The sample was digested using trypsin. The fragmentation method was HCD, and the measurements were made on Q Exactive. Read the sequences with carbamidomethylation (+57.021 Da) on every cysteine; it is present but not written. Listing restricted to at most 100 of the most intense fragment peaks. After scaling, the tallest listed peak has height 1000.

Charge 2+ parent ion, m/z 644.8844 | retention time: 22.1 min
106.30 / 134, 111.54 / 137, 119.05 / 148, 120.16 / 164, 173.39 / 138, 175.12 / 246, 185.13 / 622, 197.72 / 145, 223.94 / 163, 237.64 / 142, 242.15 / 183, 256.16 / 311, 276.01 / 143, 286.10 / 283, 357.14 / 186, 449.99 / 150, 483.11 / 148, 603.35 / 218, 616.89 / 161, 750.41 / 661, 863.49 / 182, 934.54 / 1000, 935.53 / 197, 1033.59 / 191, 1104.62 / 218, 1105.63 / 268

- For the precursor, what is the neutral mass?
  Multiplying (m/z − 1.00728) by 2 gives a neutral mass of 1287.754 Da.

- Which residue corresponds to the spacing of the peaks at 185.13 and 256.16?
  The gap comes to 71.03. The residue that fits is alanine (A), residue mass 71.04.

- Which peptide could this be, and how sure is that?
  1. LAAVAIFSLIDR (confidence 0.99)

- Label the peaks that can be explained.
  175.12 y1, 185.13 b2, 242.15 internal AAV, 256.16 b3, 603.35 y5, 750.41 y6, 863.49 y7, 934.54 y8, 1033.59 y9

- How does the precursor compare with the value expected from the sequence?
  Error -0.6 ppm vs. calculated m/z 644.8848.

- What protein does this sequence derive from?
  ABC transporter B family member 2 (abcB2, Q54BT3, Dictyostelium discoideum), residues 1127 to 1138.